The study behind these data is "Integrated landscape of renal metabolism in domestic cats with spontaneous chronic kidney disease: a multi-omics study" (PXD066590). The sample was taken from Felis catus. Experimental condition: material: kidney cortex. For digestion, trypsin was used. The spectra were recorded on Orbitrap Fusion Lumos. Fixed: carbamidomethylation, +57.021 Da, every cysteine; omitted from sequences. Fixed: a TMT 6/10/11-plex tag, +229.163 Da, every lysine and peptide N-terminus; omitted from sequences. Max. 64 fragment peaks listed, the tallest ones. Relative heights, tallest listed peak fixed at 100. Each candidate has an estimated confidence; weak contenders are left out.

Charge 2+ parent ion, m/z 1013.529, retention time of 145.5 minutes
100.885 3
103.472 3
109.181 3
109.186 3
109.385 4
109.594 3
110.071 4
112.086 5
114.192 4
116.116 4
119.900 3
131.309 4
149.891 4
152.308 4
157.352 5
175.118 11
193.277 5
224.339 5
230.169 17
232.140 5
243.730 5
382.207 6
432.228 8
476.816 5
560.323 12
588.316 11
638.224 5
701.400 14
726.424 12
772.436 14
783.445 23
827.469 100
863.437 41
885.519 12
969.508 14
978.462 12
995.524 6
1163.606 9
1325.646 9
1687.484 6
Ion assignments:
175.12  y1
863.44  y8
978.46  y9
1325.65  y12
432.23  b2
588.32  b4
701.40  b5
772.44  b6
885.52  b7
1163.61  b9
560.32  a4
112.09  immonium R-NH3
230.17  whole tag
Putative peptide: SDGVLALYN[Deamidated]GLSASLCR (99%)
Calculated mass: 2025.0404 Da
Backbone bonds with an ion: 8 of 16
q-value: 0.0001
Protein: Large ribosomal subunit protein bL12 oligomerization domain-containing protein (MRPL12, A0ABI7ZN58)
Residues: 183-199
Protein's organism: Felis catus